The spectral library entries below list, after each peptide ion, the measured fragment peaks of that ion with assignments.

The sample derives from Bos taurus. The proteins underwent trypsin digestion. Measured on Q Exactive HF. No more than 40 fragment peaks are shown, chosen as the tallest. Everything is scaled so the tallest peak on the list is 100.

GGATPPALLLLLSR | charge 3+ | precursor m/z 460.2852
102.0919 (23%)
110.0718 (37%)
120.0814 (62%)
123.1182 (30%)
126.0520 (22%)
129.1023 (67%)
130.0874 (21%)
137.4633 (20%)
140.2271 (21%)
141.0663 (36%)
147.1130 (44%)
175.1194 (53%) y1
186.0878 (28%) b3
187.0718 (22%)
199.1803 (59%)
201.1242 (22%)
216.1231 (92%)
219.1157 (20%)
244.1663 (71%)
246.1334 (78%)
260.1972 (23%)
262.1535 (27%) y2
303.5699 (72%)
323.0680 (23%)
366.1833 (23%) b5-H2O
375.2354 (90%) y3
379.2384 (27%)
379.9115 (24%)
438.2863 (21%)
446.2468 (27%)
473.2884 (23%)
488.3208 (100%) y4
546.8629 (38%) y10(2+)
601.4040 (89%) y5
647.3469 (22%) b8-H2O
665.3585 (25%) b8
714.4832 (28%) y6
736.8289 (24%)
937.7255 (32%)
995.6588 (31%) y9
ID confidence: 0.99